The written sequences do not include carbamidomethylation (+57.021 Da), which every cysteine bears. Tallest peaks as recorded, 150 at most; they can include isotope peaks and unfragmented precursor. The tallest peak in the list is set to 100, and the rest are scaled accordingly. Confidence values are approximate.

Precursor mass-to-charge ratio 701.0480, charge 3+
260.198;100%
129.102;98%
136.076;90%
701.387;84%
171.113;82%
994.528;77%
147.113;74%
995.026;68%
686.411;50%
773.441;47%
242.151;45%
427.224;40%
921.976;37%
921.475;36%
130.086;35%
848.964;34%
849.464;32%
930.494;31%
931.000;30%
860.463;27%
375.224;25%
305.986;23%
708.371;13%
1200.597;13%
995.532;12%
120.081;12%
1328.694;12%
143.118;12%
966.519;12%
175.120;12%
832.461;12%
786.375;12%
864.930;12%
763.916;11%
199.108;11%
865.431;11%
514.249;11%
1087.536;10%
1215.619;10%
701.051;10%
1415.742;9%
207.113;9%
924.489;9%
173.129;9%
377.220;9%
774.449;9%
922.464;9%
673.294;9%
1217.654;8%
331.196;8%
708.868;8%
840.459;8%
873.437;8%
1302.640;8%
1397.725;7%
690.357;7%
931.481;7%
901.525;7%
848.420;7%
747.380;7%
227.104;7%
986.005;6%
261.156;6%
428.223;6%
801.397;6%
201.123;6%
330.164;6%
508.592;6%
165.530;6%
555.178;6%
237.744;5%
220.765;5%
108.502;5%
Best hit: IGAYGIREPNEKSPTIDIK - 99%
Mods: none | Formula: C93H153N25O30 | Monoisotopic mass: 2100.1215 Da | Precursor mass error: +0.3 ppm | Protein: 5-formyltetrahydrofolate cyclo-ligase (CD630_34560, Q180V5) | Species: Clostridioides difficile
Fragment ions:
129.102: y1-H2O
130.086: y1-NH3
136.076: Y immonium
143.118: a2
147.113: y1
171.113: b2
199.108: int(PT)
227.104: int(EP)
242.151: b3
260.198: y2
330.164: int(TID)
375.224: y3
686.411: y6
701.051: prec 3+
708.371: b13 2+
708.868: b13 2+ isotope
763.916: y13 2+
773.441: y7
774.449: y7 isotope
840.459: y15-NH3 2+
848.964: y15 2+
849.464: y15 2+ isotope
860.463: b8
901.525: y8
921.475: b17 2+
921.976: b17 2+ isotope
930.494: y16 2+
931.000: y16 2+ isotope
986.005: y18-NH3 2+
994.528: y18 2+
995.026: y18 2+ isotope
995.532: y18 2+ 2nd isotope
1200.597: b11
1328.694: b12
1397.725: b13-H2O
1415.742: b13

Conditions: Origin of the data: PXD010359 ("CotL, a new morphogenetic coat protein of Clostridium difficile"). Sample species: Clostridioides difficile 630. Conditions of this sample: strain: 630; material: spores; extract: total spore proteins, urea 8 M. The peptides come from proteins digested with trypsin. The fragmentation method was HCD, and the measurements were made on Q Exactive HF.